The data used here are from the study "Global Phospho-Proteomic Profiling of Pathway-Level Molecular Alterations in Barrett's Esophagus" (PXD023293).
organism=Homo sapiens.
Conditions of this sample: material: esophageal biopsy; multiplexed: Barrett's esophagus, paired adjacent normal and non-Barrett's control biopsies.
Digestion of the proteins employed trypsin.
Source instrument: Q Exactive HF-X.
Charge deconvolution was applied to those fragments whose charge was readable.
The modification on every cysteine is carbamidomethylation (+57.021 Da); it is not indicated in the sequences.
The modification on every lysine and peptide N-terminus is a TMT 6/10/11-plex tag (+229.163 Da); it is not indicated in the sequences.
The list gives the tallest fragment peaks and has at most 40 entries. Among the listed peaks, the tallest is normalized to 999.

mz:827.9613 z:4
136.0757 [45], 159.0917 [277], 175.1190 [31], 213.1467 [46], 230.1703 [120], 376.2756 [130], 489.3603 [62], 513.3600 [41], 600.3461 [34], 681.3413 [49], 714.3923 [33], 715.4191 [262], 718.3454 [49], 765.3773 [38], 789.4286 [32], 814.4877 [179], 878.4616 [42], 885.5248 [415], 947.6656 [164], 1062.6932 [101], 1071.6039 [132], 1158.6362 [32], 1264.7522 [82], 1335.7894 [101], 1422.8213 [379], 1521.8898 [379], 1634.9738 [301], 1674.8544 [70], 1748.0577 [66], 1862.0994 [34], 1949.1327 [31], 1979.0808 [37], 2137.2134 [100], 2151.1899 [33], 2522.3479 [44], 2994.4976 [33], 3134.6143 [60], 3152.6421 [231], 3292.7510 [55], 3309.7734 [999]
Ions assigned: y1+ at 376.2756, y2+ at 489.3603, y4+ at 947.6656, y5+ at 1062.6932, y7+ at 1264.7522, y8+ at 1335.7894, y9+ at 1422.8213, y10+ at 1521.8898, y11+ at 1634.9738, y12+ at 1748.0577, y13+ at 1862.0994, y14+ at 1949.1327, y16+ at 2151.1899, b3+ at 513.3600, b5+ at 715.4191, b6+ at 814.4877, b7+ at 885.5248, b8+ at 1071.6039, b9+ at 1158.6362, b14+ at 1674.8544, immonium W at 159.0917, cleaved tag at 230.1703
First choice: LGISDVAWSSDSNLLVSASDDKTLK
Match probability: 0.99
Other contenders: none
Formula: C137[13C]12H245N32[15N]3O48 | Calculated monoisotopic mass: 3307.8120 Da | Precursor mass error: +1.2 ppm | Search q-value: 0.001 | From protein: WD repeat-containing protein 5 (WDR5, P61964) | Location: 88-112 | Taxon: Homo sapiens | Observed mass: 3307.816 Da | Order not shown by the fragments: L1-I3, S4-D5, S10-D11, S19-D20, K22-T23